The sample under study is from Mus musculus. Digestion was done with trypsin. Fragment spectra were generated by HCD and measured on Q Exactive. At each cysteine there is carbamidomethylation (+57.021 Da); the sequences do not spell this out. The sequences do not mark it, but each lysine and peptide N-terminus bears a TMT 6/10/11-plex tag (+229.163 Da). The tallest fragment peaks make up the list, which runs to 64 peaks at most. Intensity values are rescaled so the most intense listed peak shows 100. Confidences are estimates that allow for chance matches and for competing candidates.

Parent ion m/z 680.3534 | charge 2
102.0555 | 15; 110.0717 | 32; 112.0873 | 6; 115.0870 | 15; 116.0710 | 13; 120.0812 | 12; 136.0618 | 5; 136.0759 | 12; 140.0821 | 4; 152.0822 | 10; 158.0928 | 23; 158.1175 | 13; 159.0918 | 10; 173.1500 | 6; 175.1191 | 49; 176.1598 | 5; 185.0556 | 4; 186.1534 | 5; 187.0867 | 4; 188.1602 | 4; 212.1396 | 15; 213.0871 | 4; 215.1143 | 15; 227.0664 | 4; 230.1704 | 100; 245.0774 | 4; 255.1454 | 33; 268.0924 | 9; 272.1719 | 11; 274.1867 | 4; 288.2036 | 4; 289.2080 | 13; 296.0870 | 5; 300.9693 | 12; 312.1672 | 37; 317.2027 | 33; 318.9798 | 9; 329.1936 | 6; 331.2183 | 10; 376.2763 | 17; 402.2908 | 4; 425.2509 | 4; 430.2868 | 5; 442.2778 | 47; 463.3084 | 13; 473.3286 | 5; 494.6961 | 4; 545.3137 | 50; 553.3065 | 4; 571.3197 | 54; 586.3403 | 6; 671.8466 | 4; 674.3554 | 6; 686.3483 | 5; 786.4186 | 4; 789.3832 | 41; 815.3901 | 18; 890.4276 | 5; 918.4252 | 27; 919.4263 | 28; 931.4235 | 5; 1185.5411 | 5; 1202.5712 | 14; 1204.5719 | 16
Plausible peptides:
  SLDEDELGPR	0.99
Modified residues: only the fixed ones
Molecular formula: C54[13C]4H95N14[15N]O22
Calculated monoisotopic mass: 1358.6881 Da
Error: +3.1 ppm
Share of listed intensity explained: 65%
Cleavages seen: 9 of 9
Species: Mus musculus
Precursor neutral mass: 1358.692 Da
Order not fixed by the main ion series: none
Fragment matches: 102.0555 (immonium E); 112.0873 (immonium R-NH3); 158.0928 (y(1)-NH3); 175.1191 (y(1)); 227.0664 (internal-DE-H2O); 230.1704 (cleaved tag); 245.0774 (internal-DE); 255.1454 (y(2)-NH3); 272.1719 (y(2)); 289.2080 (a(1)); 312.1672 (y(3)-NH3); 317.2027 (b(1)); 329.1936 (y(3)); 402.2908 (a(2)); 425.2509 (y(4)-NH3); 430.2868 (b(2)); 442.2778 (y(4)); 545.3137 (b(3)); 553.3065 (y(5)-H2O); 571.3197 (y(5)); 674.3554 (b(4)); 686.3483 (y(6)); 789.3832 (b(5)); 815.3901 (y(7)); 890.4276 (a(6)); 918.4252 (b(6)); 919.4263 (b(6) 13C)